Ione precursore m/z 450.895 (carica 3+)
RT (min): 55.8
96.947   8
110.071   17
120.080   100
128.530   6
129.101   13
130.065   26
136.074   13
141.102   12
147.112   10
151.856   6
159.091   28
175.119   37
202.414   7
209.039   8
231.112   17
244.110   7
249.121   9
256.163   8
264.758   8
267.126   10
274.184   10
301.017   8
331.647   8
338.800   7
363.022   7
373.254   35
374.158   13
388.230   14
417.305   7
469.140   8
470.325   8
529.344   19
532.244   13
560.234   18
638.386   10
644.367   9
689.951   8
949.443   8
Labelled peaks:
mz,ion
120.080,Imm-F
159.091,Imm-W
175.119,y1
256.163,internal-GVV
274.184,y2
373.254,y3
374.158,b3
529.344,y5
532.244,a4
560.234,b4
644.367,y6
Proposed sequence: RC(cam)GWFDGVVVR
Estimated probability: 0.99
Mods: carbamidomethylation on C2
Elemental formula: C60H91N19O15S
Explained intensity: 52%
From protein: Adenylosuccinate synthetase (purA, A0A0K2GHK8)
Protein positions: 306-316
Neutral mass: 1349.663 Da
Order not shown by the fragments: R1-G3, G7-V8

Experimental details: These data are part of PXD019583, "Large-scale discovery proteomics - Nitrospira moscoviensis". The sample was prepared from Nitrospira moscoviensis. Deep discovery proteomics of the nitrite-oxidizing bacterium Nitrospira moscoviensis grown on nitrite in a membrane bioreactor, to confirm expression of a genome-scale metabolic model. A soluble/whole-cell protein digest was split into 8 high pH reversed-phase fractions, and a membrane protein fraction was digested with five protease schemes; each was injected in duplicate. Experimental condition: run type: fraction series; strain: M-1; genome: NZ_CP011801.1; material: cells; medium: NOB mineral salts medium with nitrite; setting: membrane bioreactor, steady state; extract: soluble protein fraction, high pH reversed-phase fractionated; fraction: high pH fraction 7. Enzyme used for proteolysis: trypsin. The mass spectrometer used for acquisition was Q Exactive.